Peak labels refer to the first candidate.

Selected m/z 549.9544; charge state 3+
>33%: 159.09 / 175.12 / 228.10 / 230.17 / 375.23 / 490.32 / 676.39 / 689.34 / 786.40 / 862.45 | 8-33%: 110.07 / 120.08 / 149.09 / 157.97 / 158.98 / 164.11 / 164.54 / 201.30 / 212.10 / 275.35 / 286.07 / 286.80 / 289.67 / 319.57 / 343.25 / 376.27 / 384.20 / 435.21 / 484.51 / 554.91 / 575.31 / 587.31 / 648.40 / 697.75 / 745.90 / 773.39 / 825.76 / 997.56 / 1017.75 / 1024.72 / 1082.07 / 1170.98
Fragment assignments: 120.08 imm F; 159.09 imm W; 175.12 y1; 212.10 internal-PN; 230.17 intact tag; 343.25 b1; 375.23 y3; 490.32 b2; 575.31 y5; 648.40 a3; 676.39 b3; 689.34 y6; 786.40 y7; 862.45 b5
Call: [+229.1629]-IFWADPNAESIR (confidence 99%)
Modified residues: a TMT 6/10/11-plex tag on the N-terminus | Precursor mass error: -12.5 ppm | Observed mass: 1646.841 Da | Residues whose order the peaks leave open: A4-D5, A8-E9, S10-I11

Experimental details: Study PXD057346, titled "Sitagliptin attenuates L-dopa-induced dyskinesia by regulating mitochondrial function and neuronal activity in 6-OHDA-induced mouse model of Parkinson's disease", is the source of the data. The sample comes from Mus musculus. Experimental condition: run type: fraction series; material: striatum; mixed conditions: vehicle + L-dopa and sitagliptin + L-dopa; fraction: fraction 09. Protein digestion was performed with trypsin. Recorded with HCD fragmentation (instrument: Orbitrap Exploris 240).